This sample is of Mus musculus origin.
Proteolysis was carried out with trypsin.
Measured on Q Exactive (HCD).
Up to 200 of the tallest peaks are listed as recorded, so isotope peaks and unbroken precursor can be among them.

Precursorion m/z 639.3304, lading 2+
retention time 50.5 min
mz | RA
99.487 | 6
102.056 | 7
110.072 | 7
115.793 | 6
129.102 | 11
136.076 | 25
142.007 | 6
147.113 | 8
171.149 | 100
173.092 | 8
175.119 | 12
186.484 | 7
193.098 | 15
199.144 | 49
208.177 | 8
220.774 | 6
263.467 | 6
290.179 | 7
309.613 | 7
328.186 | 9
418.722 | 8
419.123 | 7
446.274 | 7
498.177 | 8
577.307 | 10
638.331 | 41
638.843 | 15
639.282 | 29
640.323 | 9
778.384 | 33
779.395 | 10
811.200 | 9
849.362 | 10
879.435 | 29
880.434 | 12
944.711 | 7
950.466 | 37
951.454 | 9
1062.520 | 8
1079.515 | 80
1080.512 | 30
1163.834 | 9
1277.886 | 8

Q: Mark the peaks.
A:
175.119 → y1 +R
446.274 → y4 +TAV
577.307 → y5 +M
778.384 → y7 +NS
879.435 → y8 +T
950.466 → y9 +A
1079.515 → y10 +E
199.144 → b2 +VV
328.186 → b3 +E
171.149 → a2
173.092 → AT internal
102.056 → imm(E)
779.395 → y7 isotope
880.434 → y8 isotope
1080.512 → y10 isotope

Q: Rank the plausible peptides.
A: VVEATNSMTAVR [99%]

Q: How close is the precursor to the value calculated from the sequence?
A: The error is +1.3 ppm, given a calculated m/z of 639.3295.

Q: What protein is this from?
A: Transcriptional regulator ATRX (Atrx, Q61687), residues 2318 to 2329.

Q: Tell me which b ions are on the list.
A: b2 and b3.

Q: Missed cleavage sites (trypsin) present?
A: No missed sites.